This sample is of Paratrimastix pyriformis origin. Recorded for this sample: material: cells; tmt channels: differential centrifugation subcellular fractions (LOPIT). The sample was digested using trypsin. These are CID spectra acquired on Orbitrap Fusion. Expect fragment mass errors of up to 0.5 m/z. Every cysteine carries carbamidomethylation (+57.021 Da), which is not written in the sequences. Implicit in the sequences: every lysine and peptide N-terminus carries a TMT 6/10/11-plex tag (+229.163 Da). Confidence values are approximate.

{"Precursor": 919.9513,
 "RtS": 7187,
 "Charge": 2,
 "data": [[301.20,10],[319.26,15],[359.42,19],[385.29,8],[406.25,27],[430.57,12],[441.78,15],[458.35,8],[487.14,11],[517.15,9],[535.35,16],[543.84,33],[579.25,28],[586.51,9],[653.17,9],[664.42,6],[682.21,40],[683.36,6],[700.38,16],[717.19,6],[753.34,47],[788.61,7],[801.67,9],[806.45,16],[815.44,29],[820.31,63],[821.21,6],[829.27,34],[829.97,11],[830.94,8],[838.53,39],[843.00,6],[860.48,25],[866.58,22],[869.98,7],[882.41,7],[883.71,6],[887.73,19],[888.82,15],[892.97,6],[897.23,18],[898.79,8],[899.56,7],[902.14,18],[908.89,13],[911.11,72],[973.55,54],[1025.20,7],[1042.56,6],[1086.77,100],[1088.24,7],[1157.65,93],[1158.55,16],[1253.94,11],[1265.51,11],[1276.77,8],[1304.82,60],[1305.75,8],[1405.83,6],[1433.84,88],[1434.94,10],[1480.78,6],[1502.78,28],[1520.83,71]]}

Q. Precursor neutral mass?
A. With 1.00728 as the proton mass, (m/z − 1.00728) × 2 = 1837.888 Da.

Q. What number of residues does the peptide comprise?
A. A total of 13 residues.

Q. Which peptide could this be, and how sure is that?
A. EVQNCLLAFESHY
Reliability: firm
Alternatives: none

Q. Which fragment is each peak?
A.
- y2, 319.26
- y3, 406.25
- y4, 535.35
- y5, 682.21
- y6, 753.34
- y7, 866.58
- y12, 1480.78
- b1, 359.42
- b2, 458.35
- b3, 586.51
- b4, 700.38
- b5, 860.48
- b6, 973.55
- b7, 1086.77
- b8, 1157.65
- b9, 1304.82
- b10, 1433.84
- b11, 1520.83
- y2-H2O, 301.20
- y4-H2O, 517.15
- y5-H2O, 664.42
- b11-H2O, 1502.78
- a9, 1276.77
- a10, 1405.83
- prec-H2O++, 911.11
- b8 isotope, 1158.55
- b9 isotope, 1305.75
- b10 isotope, 1434.94

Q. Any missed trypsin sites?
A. Missed sites: 0.

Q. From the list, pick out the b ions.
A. b1, b2, b3, b4, b5, b6, b7, b8, b9, b10 and b11.

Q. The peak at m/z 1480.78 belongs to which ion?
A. m/z: 1480.78 | Ion: y12 | Description: the last 12 residues (VQNCLLAFESHY), charge 1+

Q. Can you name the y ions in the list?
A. y2, y3, y4, y5, y6, y7 and y12.